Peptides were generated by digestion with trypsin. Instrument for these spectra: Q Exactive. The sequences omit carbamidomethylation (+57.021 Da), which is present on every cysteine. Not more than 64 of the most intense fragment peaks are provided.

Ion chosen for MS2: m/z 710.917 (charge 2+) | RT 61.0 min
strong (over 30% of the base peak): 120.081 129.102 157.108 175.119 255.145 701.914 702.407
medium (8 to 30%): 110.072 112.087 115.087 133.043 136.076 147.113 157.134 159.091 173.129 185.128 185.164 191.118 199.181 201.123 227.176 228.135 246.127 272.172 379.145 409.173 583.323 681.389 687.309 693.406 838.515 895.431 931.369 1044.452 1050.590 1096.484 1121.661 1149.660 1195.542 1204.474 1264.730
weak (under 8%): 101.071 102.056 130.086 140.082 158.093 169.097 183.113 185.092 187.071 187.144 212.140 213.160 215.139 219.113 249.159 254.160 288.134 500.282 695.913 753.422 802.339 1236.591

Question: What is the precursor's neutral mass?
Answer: 1419.819 Da, calculated as (m/z − 1.00728) × 2.

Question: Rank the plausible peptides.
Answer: RPSLEPLLSGVPR (confidence 99%)

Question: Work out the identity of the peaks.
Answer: 102.056 [imm(E)], 112.087 [imm(R-17)], 157.108 [y_1-18], 158.093 [y_1-17], 175.119 [y_1], 254.160 [b_2], 255.145 [y_2-17], 272.172 [y_2], 583.323 [b_5], 701.914 [p-18^2], 702.407 [p-17^2], 838.515 [y_8], 1050.590 [b_10], 1121.661 [a_11], 1149.660 [b_11], 1264.730 [y_12]

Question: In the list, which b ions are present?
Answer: b2, b5, b10 and b11.

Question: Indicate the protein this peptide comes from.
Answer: L-seryl-tRNA(Sec) selenium transferase (selA, Q1D729), residues 28 to 40.

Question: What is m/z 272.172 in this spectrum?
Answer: m/z 272.172 is identified as y_2, representing the last 2 residues (PR), charge 1+.

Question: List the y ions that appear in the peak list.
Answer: y1, y2, y8 and y12.